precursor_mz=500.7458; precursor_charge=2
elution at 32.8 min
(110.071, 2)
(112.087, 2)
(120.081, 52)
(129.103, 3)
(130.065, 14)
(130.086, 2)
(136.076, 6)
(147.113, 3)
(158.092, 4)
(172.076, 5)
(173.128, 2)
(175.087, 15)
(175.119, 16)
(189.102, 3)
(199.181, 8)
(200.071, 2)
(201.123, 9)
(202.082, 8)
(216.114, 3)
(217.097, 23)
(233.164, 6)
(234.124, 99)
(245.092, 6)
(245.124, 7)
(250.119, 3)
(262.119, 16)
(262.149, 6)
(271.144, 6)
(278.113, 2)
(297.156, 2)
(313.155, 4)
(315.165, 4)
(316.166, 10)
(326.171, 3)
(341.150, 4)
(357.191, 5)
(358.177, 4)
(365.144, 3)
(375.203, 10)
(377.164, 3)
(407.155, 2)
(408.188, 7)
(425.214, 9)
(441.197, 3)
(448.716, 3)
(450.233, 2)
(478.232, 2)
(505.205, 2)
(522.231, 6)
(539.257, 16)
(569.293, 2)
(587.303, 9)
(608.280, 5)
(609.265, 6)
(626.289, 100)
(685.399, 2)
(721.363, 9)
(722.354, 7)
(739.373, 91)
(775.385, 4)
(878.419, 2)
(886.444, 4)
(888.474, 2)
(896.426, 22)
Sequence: NFLSNYSR
Match probability: 99%
Chemical formula: C44H65N13O14; Mass error: -0.3 ppm; Matched intensity: 76%; Bonds covered: 7 of 7; Measured neutral mass: 999.477 Da
Fragment assignments:
imm. R-NH3	112.087
imm. F	120.081
imm. Y	136.076
y1-NH3	158.092
internal-LS-CO	173.128
y1	175.119
internal-LS	201.123
internal-SN	202.082
a2	234.124
b2-NH3	245.092
y2-NH3	245.124
internal-NY-CO	250.119
b2	262.119
y2	262.149
internal-NY	278.113
internal-LSN-H2O	297.156
internal-LSN	315.165
b3-H2O	357.191
b3-NH3	358.177
internal-SNY	365.144
b3	375.203
y3-NH3	408.188
y3	425.214
internal-LSNY	478.232
y4-NH3	522.231
y4	539.257
y5-H2O	608.280
y5-NH3	609.265
y5	626.289
y6-H2O	721.363
y6-NH3	722.354
y6	739.373
y7	886.444

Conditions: Sample details: run type: standard. Precursors were fragmented using HCD. Source: synthetic peptides.